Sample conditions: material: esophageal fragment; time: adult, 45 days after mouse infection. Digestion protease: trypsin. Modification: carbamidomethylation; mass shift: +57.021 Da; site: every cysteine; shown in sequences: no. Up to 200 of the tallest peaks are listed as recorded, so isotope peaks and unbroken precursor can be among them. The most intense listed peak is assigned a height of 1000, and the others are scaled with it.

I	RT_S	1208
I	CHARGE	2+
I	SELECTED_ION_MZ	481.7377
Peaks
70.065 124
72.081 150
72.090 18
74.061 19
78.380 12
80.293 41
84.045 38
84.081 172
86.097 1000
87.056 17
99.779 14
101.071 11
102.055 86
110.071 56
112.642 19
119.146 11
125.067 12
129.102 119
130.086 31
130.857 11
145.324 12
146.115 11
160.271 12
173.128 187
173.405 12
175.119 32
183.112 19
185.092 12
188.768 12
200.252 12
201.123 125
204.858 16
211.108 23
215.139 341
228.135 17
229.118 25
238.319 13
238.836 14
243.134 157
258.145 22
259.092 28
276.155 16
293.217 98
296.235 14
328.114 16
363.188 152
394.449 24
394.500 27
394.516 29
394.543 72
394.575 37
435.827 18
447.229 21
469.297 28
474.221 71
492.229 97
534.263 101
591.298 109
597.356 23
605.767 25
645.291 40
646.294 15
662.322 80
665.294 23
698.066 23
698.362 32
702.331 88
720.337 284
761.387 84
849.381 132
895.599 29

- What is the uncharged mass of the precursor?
  It comes to 961.461 Da, via (m/z − 1.00728) × 2.

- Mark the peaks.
  y2+ 276.16; y3+ 363.19; y4+ 492.23; y5+ 591.30; y6+ 720.34; y7+ 849.38; b2+ 243.13; y1-H2O+ 129.10; y1-NH3+ 130.09; y2-H2O+ 258.15; y4-H2O+ 474.22; y6-H2O+ 702.33; a2+ 215.14; internal EV-CO 201.12; internal EV-H2O 211.11; internal EV 229.12; internal EE 259.09; imm(V) 72.08; imm(E-H2O) 84.05; imm(K-NH3) 84.08; imm(L/I) 86.10; imm(E) 102.06

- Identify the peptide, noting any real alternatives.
  LEEVESEK (high)